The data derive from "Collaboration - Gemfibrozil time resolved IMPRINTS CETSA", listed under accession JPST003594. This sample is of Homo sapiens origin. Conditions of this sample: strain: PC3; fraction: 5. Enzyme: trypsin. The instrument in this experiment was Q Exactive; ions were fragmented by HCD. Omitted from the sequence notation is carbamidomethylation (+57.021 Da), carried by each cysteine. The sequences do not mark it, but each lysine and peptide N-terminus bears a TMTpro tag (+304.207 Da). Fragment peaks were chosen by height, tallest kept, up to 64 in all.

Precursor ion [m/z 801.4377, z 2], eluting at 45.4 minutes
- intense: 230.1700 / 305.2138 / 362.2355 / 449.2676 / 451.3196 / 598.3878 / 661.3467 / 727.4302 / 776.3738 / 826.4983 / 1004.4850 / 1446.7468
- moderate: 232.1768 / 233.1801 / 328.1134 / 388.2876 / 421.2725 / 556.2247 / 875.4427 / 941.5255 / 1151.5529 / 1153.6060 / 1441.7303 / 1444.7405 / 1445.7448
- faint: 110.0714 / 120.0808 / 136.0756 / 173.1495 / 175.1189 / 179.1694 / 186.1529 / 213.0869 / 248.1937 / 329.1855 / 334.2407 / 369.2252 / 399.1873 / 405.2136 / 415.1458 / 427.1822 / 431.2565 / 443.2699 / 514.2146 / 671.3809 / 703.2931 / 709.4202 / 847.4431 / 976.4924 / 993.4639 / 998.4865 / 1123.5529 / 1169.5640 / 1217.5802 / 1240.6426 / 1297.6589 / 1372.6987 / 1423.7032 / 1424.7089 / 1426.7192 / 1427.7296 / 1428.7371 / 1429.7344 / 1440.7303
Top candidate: GSPDDVEFK
ID confidence: 99%
Intensity explained: 68%
Backbone bonds with an ion: 7 of 8
Precursor neutral mass: 1600.861 Da
Residues the ladder does not order: P3-D4
Fragment matches: {"imm F": 120.0808, "internal PD": 213.0869, "whole tag": 305.2138, "internal PDD": 328.1134, "a1": 334.2407, "b1": 362.2355, "internal SPDD": 415.1458, "a2": 421.2725, "internal PDDV": 427.1822, "b2-H2O": 431.2565, "b2": 449.2676, "y1": 451.3196, "internal PDDVE": 556.2247, "y2": 598.3878, "b4": 661.3467, "internal PDDVEF": 703.2931, "y3-H2O": 709.4202, "y3": 727.4302, "b5": 776.3738, "y4": 826.4983, "a6": 847.4431, "b6": 875.4427, "y5": 941.5255, "a7": 976.4924, "b7": 1004.4850, "a8": 1123.5529, "b8": 1151.5529, "y7": 1153.6060, "y8": 1240.6426}